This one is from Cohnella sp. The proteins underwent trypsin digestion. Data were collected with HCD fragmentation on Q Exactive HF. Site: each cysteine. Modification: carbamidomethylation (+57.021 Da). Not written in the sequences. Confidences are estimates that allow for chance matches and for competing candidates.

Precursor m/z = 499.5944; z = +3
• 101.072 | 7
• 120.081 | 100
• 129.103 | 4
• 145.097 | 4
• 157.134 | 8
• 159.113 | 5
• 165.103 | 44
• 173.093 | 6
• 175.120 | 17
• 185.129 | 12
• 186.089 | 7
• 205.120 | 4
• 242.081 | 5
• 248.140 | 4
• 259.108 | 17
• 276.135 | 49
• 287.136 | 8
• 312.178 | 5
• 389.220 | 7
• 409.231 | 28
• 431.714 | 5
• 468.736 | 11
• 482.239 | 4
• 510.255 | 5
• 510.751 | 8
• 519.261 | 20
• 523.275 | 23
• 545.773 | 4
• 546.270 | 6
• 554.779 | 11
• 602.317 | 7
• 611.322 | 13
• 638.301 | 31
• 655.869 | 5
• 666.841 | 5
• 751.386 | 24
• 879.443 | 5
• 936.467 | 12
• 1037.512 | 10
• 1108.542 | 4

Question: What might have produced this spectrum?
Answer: FQLATGQLDNPHR (confidence 99%)

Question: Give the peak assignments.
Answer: y(1)+ at 175.12, y(2)+ at 312.18, y(3)+ at 409.23, y(3)++ at 205.12, y(4)+ at 523.28, y(5)+ at 638.30, y(6)+ at 751.39, y(7)+ at 879.44, y(8)+ at 936.47, y(8)++ at 468.74, y(9)+ at 1037.51, y(9)++ at 519.26, y(10)+ at 1108.54, y(10)++ at 554.78, y(11)++ at 611.32, b(2)+ at 276.14, b(3)+ at 389.22, y(7)-NH3++ at 431.71, y(9)-H2O++ at 510.26, y(9)-NH3++ at 510.75, y(10)-H2O++ at 545.77, y(10)-NH3++ at 546.27, y(11)-H2O++ at 602.32, y(12)-NH3++ at 666.84, b(2)-NH3+ at 259.11, a(2)+ at 248.14, int AT-CO at 145.10, int LA-CO at 157.13, int AT at 173.09, int LA at 185.13, int GQ at 186.09, int TGQ at 287.14, immonium Q at 101.07, immonium F at 120.08

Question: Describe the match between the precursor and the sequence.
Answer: theoretical_mz=499.5917; error=+5.5 ppm.

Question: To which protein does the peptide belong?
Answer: Large ribosomal subunit protein uL29 (rpmC, A0ABT6T985, Cohnella hashimotonis), residues 30 to 42.

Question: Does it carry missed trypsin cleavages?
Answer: No missed cleavages.